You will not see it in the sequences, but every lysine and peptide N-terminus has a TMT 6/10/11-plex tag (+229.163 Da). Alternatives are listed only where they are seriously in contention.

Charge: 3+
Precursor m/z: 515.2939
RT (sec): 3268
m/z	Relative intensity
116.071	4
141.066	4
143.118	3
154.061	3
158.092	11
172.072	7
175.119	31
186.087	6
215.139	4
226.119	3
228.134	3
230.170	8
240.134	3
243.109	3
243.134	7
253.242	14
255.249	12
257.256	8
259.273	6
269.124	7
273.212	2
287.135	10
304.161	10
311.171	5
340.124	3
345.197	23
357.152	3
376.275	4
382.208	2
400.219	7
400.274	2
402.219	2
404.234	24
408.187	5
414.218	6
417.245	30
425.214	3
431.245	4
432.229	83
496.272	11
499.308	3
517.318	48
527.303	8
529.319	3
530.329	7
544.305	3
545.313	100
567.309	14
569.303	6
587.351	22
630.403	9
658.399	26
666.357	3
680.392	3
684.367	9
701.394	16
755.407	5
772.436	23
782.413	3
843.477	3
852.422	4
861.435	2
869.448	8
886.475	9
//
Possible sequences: {"DSLINANGLIER": 0.50, "DSLINANGIIER": 0.50}
Leucine and isoleucine cannot be told apart here.
Observed mass: 1542.860 Da
Peak assignments (best match):
- y1 +R, 175.119
- y2 +E, 304.161
- y3 +I, 417.245
- y4 +L, 530.329
- y5 +G, 587.351
- y6 +N, 701.394
- y8 +NA, 886.475
- b1 +D, 345.197
- b2 +S, 432.229
- b3 +L, 545.313
- b4 +I, 658.399
- b5 +N, 772.436
- b6 +A, 843.477
- y1-NH3, 158.092
- y2-NH3, 287.135
- y3-NH3, 400.219
- y6-NH3, 684.367
- y8-NH3, 869.448
- b2-H2O, 414.218
- b3-H2O, 527.303
- b5-NH3, 755.407
- a2, 404.234
- a3, 517.318
- a4, 630.403
- internal NG, 172.072
- internal NA, 186.087
- internal IE-CO, 215.139
- internal IN, 228.134
- internal ANG, 243.109
- internal IE, 243.134
- internal NANG, 357.152
- cleaved tag, 230.170

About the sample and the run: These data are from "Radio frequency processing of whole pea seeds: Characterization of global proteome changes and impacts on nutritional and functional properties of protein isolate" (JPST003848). The biological source of the sample is Lathyrus oleraceus subsp. oleraceus. Recorded for this sample: material: seed protein isolate. Protease for the digest: trypsin. The instrument used was Q Exactive.